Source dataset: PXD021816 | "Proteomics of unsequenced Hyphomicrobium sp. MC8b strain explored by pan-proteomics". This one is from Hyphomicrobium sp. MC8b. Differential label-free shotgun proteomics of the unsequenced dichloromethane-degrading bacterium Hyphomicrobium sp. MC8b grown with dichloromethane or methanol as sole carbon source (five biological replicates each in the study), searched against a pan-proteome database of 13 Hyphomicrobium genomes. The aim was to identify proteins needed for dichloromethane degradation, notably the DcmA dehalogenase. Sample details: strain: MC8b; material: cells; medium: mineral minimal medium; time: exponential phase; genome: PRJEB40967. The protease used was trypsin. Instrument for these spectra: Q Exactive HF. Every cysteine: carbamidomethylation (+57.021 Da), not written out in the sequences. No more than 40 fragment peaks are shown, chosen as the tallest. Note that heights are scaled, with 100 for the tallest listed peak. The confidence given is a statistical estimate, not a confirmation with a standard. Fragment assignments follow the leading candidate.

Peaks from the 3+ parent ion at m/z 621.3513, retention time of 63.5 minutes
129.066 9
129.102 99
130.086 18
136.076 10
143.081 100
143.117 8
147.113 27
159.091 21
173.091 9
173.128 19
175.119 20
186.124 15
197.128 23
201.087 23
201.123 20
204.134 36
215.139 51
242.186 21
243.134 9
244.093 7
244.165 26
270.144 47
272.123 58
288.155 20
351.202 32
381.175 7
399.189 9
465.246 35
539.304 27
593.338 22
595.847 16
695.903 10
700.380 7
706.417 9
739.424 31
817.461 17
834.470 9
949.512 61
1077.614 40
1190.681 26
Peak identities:
y1 +K 147.11
y2 +G 204.13
y3 +F 351.20
y4 +N 465.25
y5 +K 593.34
y6 +I 706.42
y7 +Q 834.47
y8 +D 949.51
y9 +K 1077.61
y9^2 539.30
y10 +L 1190.68
y10^2 595.85
y12^2 +SI 695.90
y13^2 +S 739.42
b2 +AA 143.08
b3 +E 272.12
y1-H2O 129.10
y1-NH3 130.09
y2-H2O 186.12
y7-NH3 817.46
int AE-CO 173.09
int IS-CO 173.13
int AE 201.09
int IS 201.12
int EI-CO 215.14
int LK 242.19
int EI 243.13
int DQ 244.09
int ISS-H2O 270.14
int ISS 288.16
Hits:
1) AAEISSILKDQIKNFGK - 99%
Modified residues: none
Elemental formula: C83H140N22O26
Error: +0.6 ppm
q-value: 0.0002
Precursor neutral mass: 1861.032 Da
Residues whose order the peaks leave open: S6-I7